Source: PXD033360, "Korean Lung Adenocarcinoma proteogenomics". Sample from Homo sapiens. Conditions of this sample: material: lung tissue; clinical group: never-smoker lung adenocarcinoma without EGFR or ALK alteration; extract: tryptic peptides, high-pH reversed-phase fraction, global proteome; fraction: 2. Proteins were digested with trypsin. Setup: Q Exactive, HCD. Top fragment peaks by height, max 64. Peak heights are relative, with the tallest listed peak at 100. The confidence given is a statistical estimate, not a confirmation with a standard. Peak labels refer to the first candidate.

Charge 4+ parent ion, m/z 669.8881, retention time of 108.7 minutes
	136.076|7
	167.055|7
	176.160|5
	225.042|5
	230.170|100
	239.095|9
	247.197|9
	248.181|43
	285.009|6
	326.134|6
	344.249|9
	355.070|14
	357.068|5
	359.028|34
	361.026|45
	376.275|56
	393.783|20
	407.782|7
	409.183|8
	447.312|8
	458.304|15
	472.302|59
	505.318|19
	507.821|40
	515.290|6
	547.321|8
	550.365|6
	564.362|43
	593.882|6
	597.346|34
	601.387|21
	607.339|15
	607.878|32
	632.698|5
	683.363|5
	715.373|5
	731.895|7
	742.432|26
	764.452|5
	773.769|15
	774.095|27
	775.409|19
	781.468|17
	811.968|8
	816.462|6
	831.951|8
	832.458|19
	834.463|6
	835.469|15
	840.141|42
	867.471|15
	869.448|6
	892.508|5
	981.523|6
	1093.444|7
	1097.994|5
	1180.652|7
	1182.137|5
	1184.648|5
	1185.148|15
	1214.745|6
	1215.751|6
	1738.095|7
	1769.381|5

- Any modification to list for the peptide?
  Yes, the peptide carries a TMT 6/10/11-plex tag on the N-terminus, a TMT 6/10/11-plex tag on K2 and a TMT 6/10/11-plex tag on K17.

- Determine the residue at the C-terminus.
  It is lysine (K).

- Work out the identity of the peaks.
  y1 +K(tmt) = 376.275 | y2 +E = 505.318 | y4 +IY = 781.468 | y7++ +RQQ = 597.346 | y9++ +GD = 683.363 | y10++ +P = 731.895 | y11++ +S = 775.409 | y12++ +L = 831.951 | y13++ +A = 867.471 | y15++ +VE = 981.523 | y16+++ +K(tmt) = 773.769 | b3++ +(tmt)-QK(tmt)V = 407.782 | b4++ +E = 472.302 | b5++ +A = 507.821 | b6++ +L = 564.362 | b7 +S = 1214.745 | b7++ = 607.878 | b10++ +PGD = 742.432 | b11+++ +R = 547.321 | b13+++ +QQ = 632.698 | y5-NH3 = 892.508 | b11-NH3++ = 811.968 | immonium Y = 136.076 | intact tag = 230.170 | b7 iso1 = 1215.751

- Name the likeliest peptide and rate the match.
  (tmt)-QK(tmt)VEALSPGDRQQIYEK(tmt) 0.99